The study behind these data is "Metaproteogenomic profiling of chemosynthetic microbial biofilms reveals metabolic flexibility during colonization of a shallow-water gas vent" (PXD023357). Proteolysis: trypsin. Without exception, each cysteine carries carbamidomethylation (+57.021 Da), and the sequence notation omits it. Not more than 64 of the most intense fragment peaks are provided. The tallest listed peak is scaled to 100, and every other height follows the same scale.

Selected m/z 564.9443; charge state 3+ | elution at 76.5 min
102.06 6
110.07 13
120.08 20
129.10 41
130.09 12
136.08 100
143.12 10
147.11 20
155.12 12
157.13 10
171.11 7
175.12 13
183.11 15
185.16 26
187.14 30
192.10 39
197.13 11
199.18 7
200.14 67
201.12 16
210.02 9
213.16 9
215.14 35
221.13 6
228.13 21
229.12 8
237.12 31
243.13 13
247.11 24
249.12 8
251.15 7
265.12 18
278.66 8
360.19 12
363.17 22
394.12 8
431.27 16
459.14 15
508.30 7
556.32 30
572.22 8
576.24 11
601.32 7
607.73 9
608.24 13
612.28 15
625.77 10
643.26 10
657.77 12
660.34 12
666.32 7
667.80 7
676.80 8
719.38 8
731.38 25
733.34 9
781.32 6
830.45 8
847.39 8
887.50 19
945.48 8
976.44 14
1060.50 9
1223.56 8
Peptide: NLLEYDDVANDQRK
Posterior probability: 0.99
Other possibilities: -
Modifications: none; Chemical formula: C71H113N21O27; Explained intensity: 39%; Cleavages seen: 10 of 13; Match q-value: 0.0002; Order not shown by the fragments: N1-L2, N10-D11, Q12-R13
Interpreted peaks: 147.11 y1; 431.27 y3; 660.34 y5; 731.38 y6; 830.45 y7; 945.48 y8; 1060.50 y9; 1223.56 y10; 612.28 y10^2+; 676.80 y11^2+; 733.34 y12^2+; 228.13 b2; 129.10 y1-18; 130.09 y1-17; 667.80 y11-18^2+; 200.14 a2; 394.12 int(YDD); 102.06 imm E; 136.08 imm Y